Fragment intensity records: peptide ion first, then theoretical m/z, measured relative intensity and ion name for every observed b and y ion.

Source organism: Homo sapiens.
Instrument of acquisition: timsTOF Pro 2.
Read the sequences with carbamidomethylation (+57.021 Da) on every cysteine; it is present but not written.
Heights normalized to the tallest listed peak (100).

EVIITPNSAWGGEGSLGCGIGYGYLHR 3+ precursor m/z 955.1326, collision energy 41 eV
(229.118 | 41) = b2 | (312.178 | 44) = y2 |
(342.202 | 100) = b3 | (455.286 | 16) = b4 |
(556.334 | 72) = b5 | (626.798 | 16) = y11²⁺ |
(645.347 | 19) = y5 | (755.367 | 32) = y14²⁺ |
(808.410 | 8) = y6 | (848.399 | 42) = y16²⁺ |
(865.432 | 19) = y7 | (969.949 | 22) = y18²⁺ |
(1154.532 | 41) = y22²⁺ | (1195.568 | 60) = y10 |
(1205.056 | 41) = y23²⁺ | (1252.589 | 12) = y11 |
(1261.598 | 36) = y24²⁺ | (1318.140 | 54) = y25²⁺ |
(1411.685 | 16) = b14

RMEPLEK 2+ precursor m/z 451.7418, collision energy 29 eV
(276.155 | 30) = y2 | (288.149 | 40) = b2 |
(389.239 | 26) = y3 | (417.191 | 58) = b3 |
(486.292 | 35) = y4 | (514.244 | 62) = b4 |
(627.328 | 100) = b5 | (756.371 | 13) = b6

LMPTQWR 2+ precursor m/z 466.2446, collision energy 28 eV
(361.198 | 15) = y2 | (489.257 | 71) = y3 |
(590.305 | 46) = y4 | (687.357 | 100) = y5 |
(818.398 | 9) = y6

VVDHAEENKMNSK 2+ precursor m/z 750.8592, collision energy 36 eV
(348.188 | 33) = y3 | (451.230 | 35) = b4 |
(479.228 | 38) = y4 | (522.267 | 14) = b5 |
(850.409 | 100) = y7 | (979.451 | 14) = y8 |
(1050.488 | 57) = y9 | (1267.574 | 43) = b11

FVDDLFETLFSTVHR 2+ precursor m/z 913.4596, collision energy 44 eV
(247.144 | 18) = b2 | (312.178 | 14) = y2 |
(362.171 | 50) = b3 | (411.246 | 23) = y3 |
(477.198 | 100) = b4 | (512.294 | 26) = y4 |
(590.282 | 19) = b5 | (599.326 | 45) = y5 |
(737.350 | 3) = b6 | (746.394 | 47) = y6 |
(859.478 | 45) = y7 | (866.393 | 18) = b7 |
(960.526 | 41) = y8 | (967.441 | 12) = b8 |
(1080.525 | 16) = b9 | (1089.569 | 25) = y9 |
(1227.593 | 4) = b10 | (1236.637 | 57) = y10 |
(1349.721 | 35) = y11 | (1464.748 | 16) = y12 |
(1579.775 | 13) = y13 | (1678.844 | 3) = y14